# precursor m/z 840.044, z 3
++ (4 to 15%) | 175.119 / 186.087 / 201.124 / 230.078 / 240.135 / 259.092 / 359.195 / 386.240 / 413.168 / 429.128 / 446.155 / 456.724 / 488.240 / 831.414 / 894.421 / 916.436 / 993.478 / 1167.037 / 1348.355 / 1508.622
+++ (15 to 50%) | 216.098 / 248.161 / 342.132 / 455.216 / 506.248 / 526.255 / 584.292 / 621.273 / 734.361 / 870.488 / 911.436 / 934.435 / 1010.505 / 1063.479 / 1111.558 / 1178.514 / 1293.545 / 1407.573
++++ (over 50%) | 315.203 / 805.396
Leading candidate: ANGNARPETVTNDDEEALDEETK, probability 99%
Calculated mass: 2517.1103 Da
Cleavages seen: 14 of 22
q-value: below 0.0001
Protein match: RNA-binding protein 25 (Rbm25, B2RY56)
Location: 178-200
Taxon: Mus musculus
Observed mass: 2517.110 Da
Stretches of unproven order: A1-N2, G3-R6, P7-T9, T22-K23
Fragment assignments: y7 805.396, y5 621.273, b10 1010.505, y6 734.361, y8 934.435, y11 1293.545, y9 1063.479, b9 911.436, y2 248.161, y4 506.248, y12 1407.573, y10 1178.514, b11 1111.558, int(TN) 216.098, b6 584.292, b2 186.087, y3-H2O 359.195, y4-H2O 488.240, y8-H2O 916.436, y13 1508.622, int(EE) 259.092, int(TNDD) 446.155, b9-NH3 894.421, int(ND) 230.078, b10-NH3 993.478, int(TV) 201.124, y21^2 1167.037

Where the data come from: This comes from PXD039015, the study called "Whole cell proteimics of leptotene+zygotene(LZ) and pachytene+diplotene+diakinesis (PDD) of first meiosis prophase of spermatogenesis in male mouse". Sample source (organism): Mus musculus. Proteins were cut into peptides with trypsin. Spectra from Q Exactive Plus, fragmentation method HCD.